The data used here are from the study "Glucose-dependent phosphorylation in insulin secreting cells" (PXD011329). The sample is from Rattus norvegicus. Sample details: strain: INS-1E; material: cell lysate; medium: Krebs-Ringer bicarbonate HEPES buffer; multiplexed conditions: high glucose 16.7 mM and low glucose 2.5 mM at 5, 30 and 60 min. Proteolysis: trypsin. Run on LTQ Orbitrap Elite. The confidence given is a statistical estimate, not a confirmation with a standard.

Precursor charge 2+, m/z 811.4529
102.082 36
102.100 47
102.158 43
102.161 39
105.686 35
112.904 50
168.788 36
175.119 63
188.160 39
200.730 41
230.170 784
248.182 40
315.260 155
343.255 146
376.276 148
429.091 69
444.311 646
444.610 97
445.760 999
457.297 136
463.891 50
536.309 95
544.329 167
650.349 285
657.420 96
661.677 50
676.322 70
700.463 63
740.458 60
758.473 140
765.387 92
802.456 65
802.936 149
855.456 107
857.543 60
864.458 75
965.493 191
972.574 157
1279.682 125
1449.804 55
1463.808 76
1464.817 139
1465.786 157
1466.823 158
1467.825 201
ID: [+229.1629]-INSITVDNC[+57.0215]K[+229.1629]
ID confidence: near certain
PTMs: a TMT 6/10/11-plex tag on the N-terminus, carbamidomethylation on C9 and a TMT 6/10/11-plex tag on K10
Elemental formula: C63[13C]8H122N16[15N]2O22S
Share of listed intensity explained: 48%
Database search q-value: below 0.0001
From protein: Adenylyl cyclase-associated protein 1 (Cap1, Q08163)
Organism: Rattus norvegicus
Precursor neutral mass: 1620.891 Da
Residues whose order the peaks leave open: none
Assignments: 230.170 is intact tag, 315.260 is a1, 343.255 is b1, 376.276 is y1, 457.297 is b2, 536.309 is y2, 544.329 is b3, 650.349 is y3, 657.420 is b4, 740.458 is b5-H2O, 758.473 is b5, 765.387 is y4, 802.456 is precursor-H2O²⁺, 802.936 is precursor-NH3²⁺, 857.543 is b6, 864.458 is y5, 965.493 is y6, 972.574 is b7, 1279.682 is y9